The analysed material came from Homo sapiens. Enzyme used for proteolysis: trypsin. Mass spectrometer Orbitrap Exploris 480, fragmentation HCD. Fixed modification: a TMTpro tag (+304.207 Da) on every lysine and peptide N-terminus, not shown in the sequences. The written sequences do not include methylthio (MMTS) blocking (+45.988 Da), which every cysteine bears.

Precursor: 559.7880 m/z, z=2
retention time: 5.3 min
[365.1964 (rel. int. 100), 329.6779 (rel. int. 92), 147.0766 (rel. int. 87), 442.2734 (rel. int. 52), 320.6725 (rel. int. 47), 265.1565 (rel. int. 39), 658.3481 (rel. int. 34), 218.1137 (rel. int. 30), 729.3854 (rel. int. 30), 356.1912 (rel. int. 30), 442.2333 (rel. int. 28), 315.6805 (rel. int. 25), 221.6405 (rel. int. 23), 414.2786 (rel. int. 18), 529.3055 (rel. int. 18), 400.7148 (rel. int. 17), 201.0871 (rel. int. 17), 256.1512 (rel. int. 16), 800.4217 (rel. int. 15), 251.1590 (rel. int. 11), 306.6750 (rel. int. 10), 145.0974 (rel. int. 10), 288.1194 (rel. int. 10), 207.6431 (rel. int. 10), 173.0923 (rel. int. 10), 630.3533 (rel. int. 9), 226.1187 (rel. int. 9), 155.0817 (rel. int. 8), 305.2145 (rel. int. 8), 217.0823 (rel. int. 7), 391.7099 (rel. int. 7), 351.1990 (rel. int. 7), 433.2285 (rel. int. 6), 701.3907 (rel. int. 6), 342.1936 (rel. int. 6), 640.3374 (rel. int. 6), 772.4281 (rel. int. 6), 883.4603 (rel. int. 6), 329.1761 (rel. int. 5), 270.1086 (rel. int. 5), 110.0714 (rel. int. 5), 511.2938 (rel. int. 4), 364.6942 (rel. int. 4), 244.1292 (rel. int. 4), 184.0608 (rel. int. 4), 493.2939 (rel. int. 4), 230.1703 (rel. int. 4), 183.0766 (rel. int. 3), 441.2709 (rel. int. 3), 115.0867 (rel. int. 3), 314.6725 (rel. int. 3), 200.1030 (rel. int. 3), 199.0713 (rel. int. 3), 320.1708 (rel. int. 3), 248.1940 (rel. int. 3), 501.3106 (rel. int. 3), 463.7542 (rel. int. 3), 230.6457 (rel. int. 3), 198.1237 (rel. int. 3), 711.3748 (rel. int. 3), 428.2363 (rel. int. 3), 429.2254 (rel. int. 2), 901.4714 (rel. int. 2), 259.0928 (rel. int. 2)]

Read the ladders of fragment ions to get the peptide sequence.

The precursor ion (m/z 559.7880, charge 2+) has a neutral mass of 1117.561 Da.

b series from the N-terminal end, starting value H+ (1.007):
b1 442.2734: +441.2661 = H with the terminal +304.21
b2 529.3055: +87.0321 = S
b3 658.3481: +129.0426 = E
b4 729.3854: +71.0373 = A
b5 800.4217: +71.0363 = A
b6 901.4714: +101.0497 = T
Going from the last b ion to the whole peptide (MH+ minus water): 199.09 = a gap, perhaps A + Q

From these steps alone: HSEAAT[gap 199.09].

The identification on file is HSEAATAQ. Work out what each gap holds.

The gap of 199.09 is AQ, calculated 199.096.
Total: 1117.569 Da calculated, 1117.561 Da from the precursor.

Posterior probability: 0.99
Fragment assignments: imm H at 110.0714 | internal AT-CO at 145.0974 | y1 at 147.0766 | internal AT-H2O at 155.0817 | internal AT at 173.0923 | internal SE-H2O at 199.0713 | y2-H2O at 200.1030 | y2-NH3 at 201.0871 | internal SE at 217.0823 | y2 at 218.1137 | internal AAT-H2O at 226.1187 | internal AAT at 244.1292 | internal SEA-H2O at 270.1086 | internal SEA at 288.1194 | cleaved tag at 305.2145 | b4-H2O^2+ at 356.1912 | b4^2+ at 365.1964 | b5-H2O^2+ at 391.7099 | b5^2+ at 400.7148 | a1 at 414.2786 | b6-H2O^2+ at 442.2333 | b1 at 442.2734 | a2 at 501.3106 | b2-H2O at 511.2938 | b2 at 529.3055 | a3 at 630.3533 | b3-H2O at 640.3374 | b3 at 658.3481 | a4 at 701.3907 | b4-H2O at 711.3748 | b4 at 729.3854 | a5 at 772.4281 | b5 at 800.4217 | b6-H2O at 883.4603 | b6 at 901.4714